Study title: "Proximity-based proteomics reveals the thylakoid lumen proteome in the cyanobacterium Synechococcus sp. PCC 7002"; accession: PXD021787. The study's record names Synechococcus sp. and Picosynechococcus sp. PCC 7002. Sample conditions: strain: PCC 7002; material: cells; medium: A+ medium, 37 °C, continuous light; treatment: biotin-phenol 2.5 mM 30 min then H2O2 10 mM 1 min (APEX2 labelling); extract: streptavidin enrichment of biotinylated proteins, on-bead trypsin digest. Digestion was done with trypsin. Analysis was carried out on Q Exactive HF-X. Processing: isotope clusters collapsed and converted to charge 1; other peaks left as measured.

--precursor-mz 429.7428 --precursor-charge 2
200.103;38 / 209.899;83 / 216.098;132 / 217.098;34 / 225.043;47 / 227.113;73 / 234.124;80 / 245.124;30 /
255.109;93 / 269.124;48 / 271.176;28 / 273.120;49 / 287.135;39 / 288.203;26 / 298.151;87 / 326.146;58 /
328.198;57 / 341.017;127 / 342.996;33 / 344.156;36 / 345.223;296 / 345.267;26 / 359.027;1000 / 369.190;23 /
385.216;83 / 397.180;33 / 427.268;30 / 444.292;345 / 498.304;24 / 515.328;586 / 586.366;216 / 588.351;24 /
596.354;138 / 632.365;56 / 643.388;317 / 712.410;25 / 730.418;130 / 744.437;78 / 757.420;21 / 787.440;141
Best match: AGSGAAVGLR (99%)
Modifications: none; Elemental formula: C35H63N13O12; Calculated mass: 857.4719 Da; Mass error: -1.0 ppm; Explained intensity: 59%; Bond coverage: 8 of 9; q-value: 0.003; Precursor neutral mass: 857.471 Da; Cleavage: one end was not made by the enzyme; Order taken from the database: L9-R10
Labelled peaks: GAA internal 200.103, b3+ 216.098, a4+ 245.124, b4-H2O+ 255.109, y2-NH3+ 271.176, b4+ 273.120, SGAA internal 287.135, y2+ 288.203, b5-H2O+ 326.146, y3-NH3+ 328.198, b5+ 344.156, y3+ 345.223, y9-H2O++ 385.216, b6-H2O+ 397.180, y4-NH3+ 427.268, y4+ 444.292, y5-NH3+ 498.304, y5+ 515.328, y6+ 586.366, y7+ 643.388, y8-H2O+ 712.410, y8+ 730.418, y9+ 787.440